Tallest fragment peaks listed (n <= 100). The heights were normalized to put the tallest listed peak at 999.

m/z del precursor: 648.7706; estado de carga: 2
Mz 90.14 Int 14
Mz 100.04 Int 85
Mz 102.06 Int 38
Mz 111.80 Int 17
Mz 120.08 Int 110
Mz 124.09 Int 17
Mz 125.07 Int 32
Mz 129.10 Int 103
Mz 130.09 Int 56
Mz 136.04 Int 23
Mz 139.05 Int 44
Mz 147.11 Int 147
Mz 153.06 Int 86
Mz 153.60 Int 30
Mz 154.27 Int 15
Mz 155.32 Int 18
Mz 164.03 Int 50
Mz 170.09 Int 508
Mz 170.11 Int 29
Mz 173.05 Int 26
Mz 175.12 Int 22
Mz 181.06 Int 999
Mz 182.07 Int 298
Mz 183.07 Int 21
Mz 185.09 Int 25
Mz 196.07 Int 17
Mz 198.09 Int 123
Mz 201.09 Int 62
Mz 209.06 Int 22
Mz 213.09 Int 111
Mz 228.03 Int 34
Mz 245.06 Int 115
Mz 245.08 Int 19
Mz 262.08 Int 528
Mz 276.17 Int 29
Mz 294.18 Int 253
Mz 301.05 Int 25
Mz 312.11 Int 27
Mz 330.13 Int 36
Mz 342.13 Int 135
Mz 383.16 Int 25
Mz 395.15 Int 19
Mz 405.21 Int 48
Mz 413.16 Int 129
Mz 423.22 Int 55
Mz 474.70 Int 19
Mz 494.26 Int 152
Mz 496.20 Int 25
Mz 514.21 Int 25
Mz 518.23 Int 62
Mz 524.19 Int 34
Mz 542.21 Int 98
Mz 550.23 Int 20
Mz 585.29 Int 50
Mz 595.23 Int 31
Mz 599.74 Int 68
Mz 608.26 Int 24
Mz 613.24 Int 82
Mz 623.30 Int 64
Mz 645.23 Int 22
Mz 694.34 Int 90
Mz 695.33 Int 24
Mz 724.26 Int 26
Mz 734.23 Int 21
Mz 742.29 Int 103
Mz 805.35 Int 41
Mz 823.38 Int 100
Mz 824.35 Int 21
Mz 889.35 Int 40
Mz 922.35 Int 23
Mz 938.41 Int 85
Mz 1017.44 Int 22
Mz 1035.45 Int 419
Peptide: NM(ox)PDEAEAEFK
Match confidence: near certain, 99%
Molecular formula: C54H81N13O22S
Cleavages seen: 9 of 10
Species: Nitrospira moscoviensis
Order not shown by the fragments: N1-M2
Peak identities:
| m/z | ion |
|---|---|
| 102.06 | E immonium |
| 120.08 | F immonium |
| 129.10 | y1-H2O |
| 130.09 | y1-NH3 |
| 147.11 | y1 |
| 198.09 | b2-CH4SO |
| 245.06 | b2-NH3 |
| 262.08 | b2 |
| 276.17 | y2-H2O |
| 294.18 | y2 |
| 312.11 | int EAE-H2O |
| 330.13 | int EAE |
| 342.13 | int PDE |
| 405.21 | y3-H2O |
| 413.16 | int PDEA |
| 423.22 | y3 |
| 494.26 | y4 |
| 518.23 | y9++ |
| 542.21 | int PDEAE |
| 613.24 | int PDEAEA |
| 623.30 | y5 |
| 694.34 | y6 |
| 823.38 | y7 |
| 938.41 | y8 |
| 1017.44 | y9-H2O |
| 1035.45 | y9 |

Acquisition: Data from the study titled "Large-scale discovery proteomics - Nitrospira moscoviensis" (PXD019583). The sample comes from Nitrospira moscoviensis. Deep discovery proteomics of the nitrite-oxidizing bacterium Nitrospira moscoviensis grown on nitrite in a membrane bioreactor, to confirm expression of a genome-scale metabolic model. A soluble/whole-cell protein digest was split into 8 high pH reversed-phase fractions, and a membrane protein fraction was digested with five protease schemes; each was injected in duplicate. Digestion enzyme: trypsin. MS instrument: Q Exactive.